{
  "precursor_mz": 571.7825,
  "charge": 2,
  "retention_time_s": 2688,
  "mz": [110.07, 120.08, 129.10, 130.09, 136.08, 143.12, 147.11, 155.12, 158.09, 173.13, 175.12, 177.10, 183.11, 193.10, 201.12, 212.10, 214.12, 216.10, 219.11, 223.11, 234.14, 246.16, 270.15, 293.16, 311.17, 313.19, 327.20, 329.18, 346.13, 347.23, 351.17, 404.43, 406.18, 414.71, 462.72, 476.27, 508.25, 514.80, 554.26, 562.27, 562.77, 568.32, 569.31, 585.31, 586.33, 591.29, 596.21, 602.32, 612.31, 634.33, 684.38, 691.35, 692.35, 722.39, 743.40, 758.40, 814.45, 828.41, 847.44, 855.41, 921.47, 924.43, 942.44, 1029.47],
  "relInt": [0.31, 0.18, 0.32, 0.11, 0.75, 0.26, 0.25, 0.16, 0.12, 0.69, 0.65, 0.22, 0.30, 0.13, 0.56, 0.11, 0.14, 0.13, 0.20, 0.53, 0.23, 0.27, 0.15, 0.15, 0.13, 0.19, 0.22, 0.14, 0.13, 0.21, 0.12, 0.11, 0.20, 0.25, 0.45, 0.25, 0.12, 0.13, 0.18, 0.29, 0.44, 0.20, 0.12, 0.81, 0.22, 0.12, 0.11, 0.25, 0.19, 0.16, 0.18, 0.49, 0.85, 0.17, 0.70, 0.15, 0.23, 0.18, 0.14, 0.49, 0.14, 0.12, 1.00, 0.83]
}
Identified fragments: y1-H2O = 129.10, y1-NH3 = 130.09, immonium Y = 136.08, y1 = 147.11, a2 = 173.13, b2-H2O = 183.11, b2 = 201.12, y2 = 234.14, b3-H2O = 270.15, int TDE = 346.13, y3 = 347.23, y8-H2O++ = 462.72, y4 = 476.27, y5 = 591.29, y6 = 692.35, y7 = 855.41, y8-H2O = 924.43, y8 = 942.44, y9 = 1029.47
Possible peptides:
- LSSYTDELSK, probability 0.99
Chemical formula: C49H79N11O20; Precursor error: +0.1 ppm; Intensity explained: 43%; Measured neutral mass: 1141.550 Da

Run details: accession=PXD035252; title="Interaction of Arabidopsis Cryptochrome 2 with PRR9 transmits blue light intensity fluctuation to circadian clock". The sample derives from Arabidopsis thaliana. Sample details: genotype: PRR9:PRR9-GFP transgenic; material: seedlings; treatment: blue light 40 µmol m-2 s-1; time: 5 h blue light from ZT0 (ZT5); medium: MS medium with 3% sucrose; extract: GFP-Trap immunoprecipitation of PRR9-GFP, on-bead trypsin digest. Enzyme used for proteolysis: trypsin. Acquisition: HCD on Orbitrap Fusion Lumos.